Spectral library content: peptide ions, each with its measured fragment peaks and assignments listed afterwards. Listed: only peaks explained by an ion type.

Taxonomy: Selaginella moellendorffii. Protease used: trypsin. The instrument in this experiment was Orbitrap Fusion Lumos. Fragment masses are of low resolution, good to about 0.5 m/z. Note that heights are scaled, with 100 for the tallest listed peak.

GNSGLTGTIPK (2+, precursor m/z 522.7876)
244.3:10 y2+
288.2:5 a4+
401.3:13 a5+
412.3:5 b5-NH3+
429.4:5 b5+
458.5:6 y4+
513.7:100 p-H2O++
587.4:8 b7+
616.5:18 y6+
617.6:6 y6+ isotope
729.6:5 y7+
783.6:12 b9-H2O+
786.6:10 y8+
787.7:4 y8+ isotope
801.6:12 b9+
802.6:5 b9+ isotope
873.7:9 y9+
874.7:5 y9+ isotope
Confidence: 99%

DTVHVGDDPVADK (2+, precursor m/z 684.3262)
333.3:11 y3+
453.4:42 b4+
524.5:20 a5+
527.1:74 y10++
529.5:100 y5+
530.5:35 y5+ isotope
552.4:35 b5+
553.3:15 b5+ isotope
576.5:17 y11++
627.2:38 y12++
644.5:19 y6+
675.4:61 p-H2O++
724.4:18 b7+
759.6:13 y7+
816.6:89 y8+
817.6:46 y8+ isotope
839.5:82 b8+
840.6:52 b8+ isotope
915.7:62 y9+
916.7:32 y9+ isotope
1052.8:16 y10+
Confidence: 99%